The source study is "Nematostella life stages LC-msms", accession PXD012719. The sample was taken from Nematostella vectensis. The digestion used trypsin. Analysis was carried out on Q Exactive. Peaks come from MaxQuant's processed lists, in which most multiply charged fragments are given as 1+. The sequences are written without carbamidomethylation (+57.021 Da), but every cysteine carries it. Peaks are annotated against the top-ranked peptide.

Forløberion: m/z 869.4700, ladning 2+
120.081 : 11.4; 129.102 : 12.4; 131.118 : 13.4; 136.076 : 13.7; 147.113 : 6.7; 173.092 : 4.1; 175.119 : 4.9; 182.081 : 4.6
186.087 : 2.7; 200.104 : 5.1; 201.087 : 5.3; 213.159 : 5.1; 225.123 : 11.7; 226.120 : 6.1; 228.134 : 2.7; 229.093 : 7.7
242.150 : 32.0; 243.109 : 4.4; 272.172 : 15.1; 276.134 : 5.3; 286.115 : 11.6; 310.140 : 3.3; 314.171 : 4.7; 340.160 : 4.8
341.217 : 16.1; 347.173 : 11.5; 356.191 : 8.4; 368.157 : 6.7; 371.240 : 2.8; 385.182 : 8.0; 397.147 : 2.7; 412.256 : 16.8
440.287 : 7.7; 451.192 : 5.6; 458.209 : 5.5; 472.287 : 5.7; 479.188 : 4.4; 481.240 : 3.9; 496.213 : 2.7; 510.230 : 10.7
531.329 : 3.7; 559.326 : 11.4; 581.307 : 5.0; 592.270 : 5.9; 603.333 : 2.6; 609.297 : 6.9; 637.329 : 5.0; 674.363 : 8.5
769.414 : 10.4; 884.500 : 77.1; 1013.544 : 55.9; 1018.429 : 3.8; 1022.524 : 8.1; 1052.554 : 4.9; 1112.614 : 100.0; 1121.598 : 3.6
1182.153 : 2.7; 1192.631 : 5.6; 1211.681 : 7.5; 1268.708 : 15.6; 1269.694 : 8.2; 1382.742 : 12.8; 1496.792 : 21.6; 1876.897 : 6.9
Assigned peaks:
* 175.119 = y1 +R
* 272.172 = y2 +P
* 371.240 = y3 +V
* 472.287 = y4 +T
* 603.333 = y5 +M
* 674.363 = y6 +A
* 884.500 = y8 +PI
* 1013.544 = y9 +E
* 1112.614 = y10 +V
* 1211.681 = y11 +V
* 1268.708 = y12 +G
* 1382.742 = y13 +N
* 1496.792 = y14 +N
* 242.150 = b2 +LQ
* 356.191 = b3 +N
* 225.123 = b2-NH3
* 510.230 = b5-NH3
* 609.297 = b6-NH3
* 229.093 = int NN
* 243.109 = int QN
* 286.115 = int NNG
* 385.182 = int NNGV
Candidates:
- LQNNGVVEPIAMTVPR (prob. 99%)
Elemental formula: C75H128N22O23S | Monoisotopic mass: 1736.9243 Da | Precursor mass error: +0.6 ppm | Intensity explained: 61% | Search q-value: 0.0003 | From protein: Coronin (NEMVEDRAFT_v1g206544, A7S473) | Residues: 346-361 | Organism: Nematostella vectensis | Observed mass: 1736.925 Da | Order not shown by the fragments: L1-Q2, P9-I10